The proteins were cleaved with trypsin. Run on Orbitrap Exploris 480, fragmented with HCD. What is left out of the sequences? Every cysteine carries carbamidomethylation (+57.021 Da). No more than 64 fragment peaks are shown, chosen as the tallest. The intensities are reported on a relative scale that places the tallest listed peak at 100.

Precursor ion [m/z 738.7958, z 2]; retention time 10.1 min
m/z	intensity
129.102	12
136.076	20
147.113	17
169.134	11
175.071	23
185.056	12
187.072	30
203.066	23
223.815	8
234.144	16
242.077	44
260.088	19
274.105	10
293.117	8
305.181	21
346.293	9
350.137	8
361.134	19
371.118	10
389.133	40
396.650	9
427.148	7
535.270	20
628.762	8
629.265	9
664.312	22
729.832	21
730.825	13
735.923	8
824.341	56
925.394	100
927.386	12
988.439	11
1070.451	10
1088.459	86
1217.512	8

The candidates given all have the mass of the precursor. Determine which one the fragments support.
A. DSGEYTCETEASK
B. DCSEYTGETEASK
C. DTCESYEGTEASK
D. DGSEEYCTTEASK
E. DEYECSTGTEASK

The answer is DSGEYTCETEASK, option A.

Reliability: 99%
Marked peaks: 129.102 = y1-H2O, 136.076 = Y immonium, 147.113 = y1, 175.071 = a2, 185.056 = b2-H2O, 187.072 = internal GE, 203.066 = b2, 234.144 = y2, 242.077 = b3-H2O, 260.088 = b3, 274.105 = internal SGE, 305.181 = y3, 350.137 = internal GEY, 361.134 = a4, 371.118 = b4-H2O, 389.133 = b4, 535.270 = y5, 628.762 = y11-H2O++, 629.265 = y11-H2O++ M+1, 664.312 = y6, 824.341 = y7, 925.394 = y8, 1070.451 = y9-H2O, 1088.459 = y9, 1217.512 = y10